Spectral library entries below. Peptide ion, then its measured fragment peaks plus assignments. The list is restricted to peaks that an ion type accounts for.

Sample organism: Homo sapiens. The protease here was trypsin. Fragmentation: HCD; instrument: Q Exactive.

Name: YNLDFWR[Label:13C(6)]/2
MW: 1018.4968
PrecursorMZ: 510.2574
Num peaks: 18
120.081 16 F immonium
136.076 100 Y immonium
159.092 4 W immonium
164.113 2 y1-17
181.140 16 y1
200.140 30 internal-NL-28
228.135 8 internal-NL
250.119 5 a2
261.088 8 b2-17
278.114 20 b2
350.192 6 y2-17
367.220 6 y2
497.262 2 y3-17
514.288 34 y3
629.315 21 y4
742.400 31 y5
839.418 11 y6-17
856.444 22 y6
Match probability: 0.99

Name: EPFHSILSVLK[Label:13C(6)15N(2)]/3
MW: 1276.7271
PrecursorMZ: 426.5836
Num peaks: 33
110.072 30 H immonium
120.081 54 F immonium
137.117 48 y1-18
155.128 71 y1
159.113 30 internal-SV-28
173.129 18 internal-SI-28
187.108 34 internal-SV
201.123 7 internal-SI
207.088 3 internal-HS-18
209.092 29 b2-18
225.098 9 internal-HS
227.659 3 y4^2
250.202 14 y2-18
257.140 13 internal-FH-28
268.211 88 y2
282.181 26 internal-LSV-18
284.203 3 y5^2
285.135 22 internal-FH
300.192 15 internal-LSV
354.156 5 internal-FHS-18
367.280 19 y3
372.166 7 internal-FHS
443.784 5 y8-18^2
452.789 7 y8^2
454.312 100 y4
493.220 46 b4-18
526.323 4 y9^2
549.384 5 y5-18
567.397 49 y5
580.253 65 b5-18
680.478 3 y6
693.336 31 b6-18
806.419 3 b7-18
Match probability: 0.99

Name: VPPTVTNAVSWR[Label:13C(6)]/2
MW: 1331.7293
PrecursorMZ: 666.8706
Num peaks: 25
159.092 4 W immonium
169.134 39 a2
171.113 4 internal-AV
173.129 2 internal-TV-28
181.098 3 internal-PT-18
181.139 8 y1
195.114 3 internal-PP
197.129 17 b2
199.108 4 internal-PT
201.123 3 internal-TV
216.099 4 internal-TN
296.162 2 internal-PPT
377.220 3 b4-18
395.227 2 b4
454.253 6 y3
553.319 3 y4
568.812 20 y10^2
617.338 100 y11^2
624.357 5 y5
738.393 5 y6
839.448 18 y7
938.515 9 y8
1039.574 10 y9
1119.594 3 y10-17
1136.618 85 y10
Match probability: 0.99